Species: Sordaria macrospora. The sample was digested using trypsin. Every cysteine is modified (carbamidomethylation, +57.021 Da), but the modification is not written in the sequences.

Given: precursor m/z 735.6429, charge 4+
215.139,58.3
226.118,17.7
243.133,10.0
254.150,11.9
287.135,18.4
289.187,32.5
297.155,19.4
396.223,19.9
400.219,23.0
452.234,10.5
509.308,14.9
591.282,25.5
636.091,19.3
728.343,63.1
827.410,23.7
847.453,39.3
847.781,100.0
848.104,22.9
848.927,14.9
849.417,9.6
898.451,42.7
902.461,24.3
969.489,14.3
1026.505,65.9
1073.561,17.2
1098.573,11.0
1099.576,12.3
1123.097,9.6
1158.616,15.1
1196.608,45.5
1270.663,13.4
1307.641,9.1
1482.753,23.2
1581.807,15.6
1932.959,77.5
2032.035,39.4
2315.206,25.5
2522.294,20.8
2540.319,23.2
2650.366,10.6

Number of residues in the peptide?
Number of residues: 30.

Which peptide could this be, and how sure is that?
LTGQPQAVIVHVDVGTQGLGAAVHNSSAGR [99%]

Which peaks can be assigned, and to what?
591.282	y(6)
728.343	y(7)
827.410	y(8)
898.451	y(9)
969.489	y(10)
1026.505	y(11)
1196.608	y(13)
1482.753	y(16)
1581.807	y(17)
848.927	y(18)++
1932.959	y(20)
2032.035	y(21)
2315.206	y(24)
2540.319	y(26)
1270.663	y(26)++
847.453	y(26)+++
215.139	b(2)
400.219	b(4)
1307.641	y(14)-NH3
2522.294	y(26)-H2O
2650.366	y(27)-H2O
254.150	b(3)-H2O
226.118	internal-QP
287.135	internal-TGQ
297.155	internal-PQA
396.223	internal-PQAV
509.308	internal-PQAVI
847.781	y(26)+++ iso1

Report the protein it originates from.
Pyruvate decarboxylase (SMACR_04539, A0A8S8ZR47), residues 88 to 117.

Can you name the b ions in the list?
b2 and b4.

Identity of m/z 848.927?
For m/z 848.927, the assignment is y(18)++: the last 18 residues (DVGTQGLGAAVHNSSAGR), charge 2+.